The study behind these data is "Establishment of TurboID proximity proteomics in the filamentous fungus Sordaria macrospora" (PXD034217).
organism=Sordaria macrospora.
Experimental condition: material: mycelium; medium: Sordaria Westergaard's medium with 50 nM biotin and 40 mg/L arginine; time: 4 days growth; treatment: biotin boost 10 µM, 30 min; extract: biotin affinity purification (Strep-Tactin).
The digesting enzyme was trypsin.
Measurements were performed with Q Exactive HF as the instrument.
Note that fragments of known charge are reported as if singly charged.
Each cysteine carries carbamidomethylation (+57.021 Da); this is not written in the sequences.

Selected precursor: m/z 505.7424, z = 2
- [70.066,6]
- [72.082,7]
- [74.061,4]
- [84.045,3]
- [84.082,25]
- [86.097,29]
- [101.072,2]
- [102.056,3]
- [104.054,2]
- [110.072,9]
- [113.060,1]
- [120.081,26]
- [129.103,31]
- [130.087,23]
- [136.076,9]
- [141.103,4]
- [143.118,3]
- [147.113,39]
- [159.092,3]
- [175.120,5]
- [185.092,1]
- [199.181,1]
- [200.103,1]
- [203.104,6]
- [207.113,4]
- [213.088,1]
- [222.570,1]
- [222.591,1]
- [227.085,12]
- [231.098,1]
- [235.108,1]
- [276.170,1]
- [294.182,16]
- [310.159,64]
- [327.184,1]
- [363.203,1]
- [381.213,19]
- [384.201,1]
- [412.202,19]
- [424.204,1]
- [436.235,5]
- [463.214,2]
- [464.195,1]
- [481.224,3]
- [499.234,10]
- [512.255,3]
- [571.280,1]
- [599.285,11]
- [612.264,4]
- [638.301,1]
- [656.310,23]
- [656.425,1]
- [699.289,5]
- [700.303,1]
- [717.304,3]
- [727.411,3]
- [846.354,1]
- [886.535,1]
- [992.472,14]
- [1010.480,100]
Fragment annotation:
y1 147.11
y2 294.18
y3 381.21
y4 512.26
y5 599.29
y6 656.31
b2 412.20
b3 499.23
b5 717.30
y1-H2O 129.10
y1-NH3 130.09
y2-H2O 276.17
y3-H2O 363.20
y6-H2O 638.30
b3-H2O 481.22
b4-H2O 612.26
a1 327.18
p 1010.48
immonium K-NH3 84.08
immonium M 104.05
immonium F 120.08
Candidate: K(bio)GSMSFK
Est. probability: 0.90
Chemical formula: C44H71N11O12S2
Monoisotopic mass: 1009.4725 Da
Cleavages seen: 6 of 6
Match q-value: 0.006
From protein: DJ-1/PfpI domain-containing protein (SMACR_00892, A0A8S8ZPG9)
Position in protein: 215-221
Species: Sordaria macrospora
Precursor neutral mass: 1009.470 Da
Stretches of unproven order: none